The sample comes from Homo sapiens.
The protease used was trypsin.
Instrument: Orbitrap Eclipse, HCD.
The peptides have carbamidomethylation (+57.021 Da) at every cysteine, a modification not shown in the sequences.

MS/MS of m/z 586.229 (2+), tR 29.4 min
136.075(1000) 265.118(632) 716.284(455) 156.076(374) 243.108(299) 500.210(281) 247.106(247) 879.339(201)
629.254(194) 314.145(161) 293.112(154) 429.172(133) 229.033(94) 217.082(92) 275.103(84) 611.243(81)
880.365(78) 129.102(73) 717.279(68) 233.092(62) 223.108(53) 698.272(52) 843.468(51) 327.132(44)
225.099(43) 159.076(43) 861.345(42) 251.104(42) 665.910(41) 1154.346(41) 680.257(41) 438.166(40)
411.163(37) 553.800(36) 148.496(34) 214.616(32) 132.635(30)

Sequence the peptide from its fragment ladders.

A neutral mass of 1170.443 Da follows from the precursor at m/z 586.229 with charge 2+.

y ions read from the C-terminal end; the starting point is water plus a proton (19.018):
y1 156.076: +137.058 = H
y2 243.108: +87.032 = S
y3 314.145: +71.037 = A
y4 429.172: +115.027 = D
y5 500.210: +71.038 = A
y6 629.254: +129.044 = E
y7 716.284: +87.030 = S
y8 879.339: +163.055 = Y
Subtracting the last y ion from MH+: 292.11 = possibly E + Y (order not shown)

From these steps alone: <292.11>YSEADASH.

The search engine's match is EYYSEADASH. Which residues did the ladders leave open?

292.11 Da is EY, whose residues add up to 292.106.
Total: 1170.447 Da calculated, 1170.443 Da from the precursor.

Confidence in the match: secure, 99%
Ion assignments:
y(1)+	156.076
y(2)+	243.108
y(3)+	314.145
y(4)+	429.172
y(5)+	500.210
y(6)+	629.254
y(7)+	716.284
y(8)+	879.339
b(2)+	293.112
y(2)-H2O+	225.099
y(4)-H2O+	411.163
y(6)-H2O+	611.243
y(7)-H2O+	698.272
b(2)-H2O+	275.103
b(3)-H2O+	438.166
a(2)+	265.118
int AS	159.076
int SE	217.082
int YS-CO	223.108
int YS-H2O	233.092
int YS	251.104
int YY	327.132
immonium Y	136.075